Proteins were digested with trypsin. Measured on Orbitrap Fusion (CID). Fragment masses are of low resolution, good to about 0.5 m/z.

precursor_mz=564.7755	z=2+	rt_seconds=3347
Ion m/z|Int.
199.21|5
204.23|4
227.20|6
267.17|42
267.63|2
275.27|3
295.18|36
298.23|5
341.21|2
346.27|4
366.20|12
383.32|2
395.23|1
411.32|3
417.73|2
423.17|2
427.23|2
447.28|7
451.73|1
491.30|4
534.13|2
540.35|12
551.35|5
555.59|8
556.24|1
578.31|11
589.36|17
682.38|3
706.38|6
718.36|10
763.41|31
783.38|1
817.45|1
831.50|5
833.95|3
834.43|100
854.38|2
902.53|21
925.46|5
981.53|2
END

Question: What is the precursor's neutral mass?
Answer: Applying (m/z − 1.00728) × 2 yields 1127.536 Da.

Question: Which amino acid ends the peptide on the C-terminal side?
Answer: Lysine (K).

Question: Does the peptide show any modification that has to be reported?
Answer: The answer is no.

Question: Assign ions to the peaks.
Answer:
y2 204.23
y3 275.27
y4 346.27
y5 447.28
y6 578.31
y7 706.38
y8 763.41
y9 834.43
y10 981.53
y10^2 491.30
b2 295.18
b3 366.20
b4 423.17
b5 551.35
b6 682.38
b7 783.38
b8 854.38
b9 925.46
y9-NH3 817.45
a2 267.17
parent-H2O^2 555.59

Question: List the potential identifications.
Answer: {"FFAGQMTAAGK": 0.99}

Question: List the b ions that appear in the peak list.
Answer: b2, b3, b4, b5, b6, b7, b8 and b9.

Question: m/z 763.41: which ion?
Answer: m/z 763.41 corresponds to y8, i.e. the last 8 residues (GQMTAAGK), charge 1+.

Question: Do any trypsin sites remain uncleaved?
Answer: Missed sites: 0.